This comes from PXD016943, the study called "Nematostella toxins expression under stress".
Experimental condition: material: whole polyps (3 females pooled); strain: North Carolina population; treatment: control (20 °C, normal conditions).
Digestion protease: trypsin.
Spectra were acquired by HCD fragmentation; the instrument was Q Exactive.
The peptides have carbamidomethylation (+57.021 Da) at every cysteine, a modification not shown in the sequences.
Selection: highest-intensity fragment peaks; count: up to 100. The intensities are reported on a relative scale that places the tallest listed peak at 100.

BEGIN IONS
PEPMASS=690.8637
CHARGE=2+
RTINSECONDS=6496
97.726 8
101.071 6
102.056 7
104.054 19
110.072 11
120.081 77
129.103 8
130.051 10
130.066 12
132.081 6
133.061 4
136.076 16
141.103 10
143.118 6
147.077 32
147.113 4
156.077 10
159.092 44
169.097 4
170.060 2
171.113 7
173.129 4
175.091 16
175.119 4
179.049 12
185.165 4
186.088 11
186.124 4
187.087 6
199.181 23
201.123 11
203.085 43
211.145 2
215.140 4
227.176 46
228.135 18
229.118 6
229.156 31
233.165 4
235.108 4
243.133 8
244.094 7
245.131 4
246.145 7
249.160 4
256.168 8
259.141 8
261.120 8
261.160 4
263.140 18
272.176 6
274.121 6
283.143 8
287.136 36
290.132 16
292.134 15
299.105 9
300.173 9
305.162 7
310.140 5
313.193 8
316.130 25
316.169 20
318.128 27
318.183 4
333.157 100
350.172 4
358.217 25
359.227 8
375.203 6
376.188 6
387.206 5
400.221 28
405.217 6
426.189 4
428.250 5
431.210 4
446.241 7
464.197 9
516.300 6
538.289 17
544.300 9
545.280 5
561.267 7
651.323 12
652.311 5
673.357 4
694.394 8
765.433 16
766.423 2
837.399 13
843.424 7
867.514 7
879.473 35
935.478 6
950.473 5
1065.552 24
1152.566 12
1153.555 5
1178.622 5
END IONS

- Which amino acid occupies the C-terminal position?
  Leucine or isoleucine, written L/I.

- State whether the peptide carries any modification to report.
  No modifications to list.

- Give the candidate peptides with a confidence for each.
  MALWNARPPDPL (prob. 99%)

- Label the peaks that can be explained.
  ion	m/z
immonium M	104.054
immonium W	159.092
a2	175.091
b2	203.085
y2-H2O	211.145
y2	229.156
internal PPD	310.140
b3	316.169
y5	538.289
y6	694.394
y7	765.433
b7	843.424
y8	879.473
y9	1065.552
b10	1152.566

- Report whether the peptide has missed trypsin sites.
  No missed cleavages.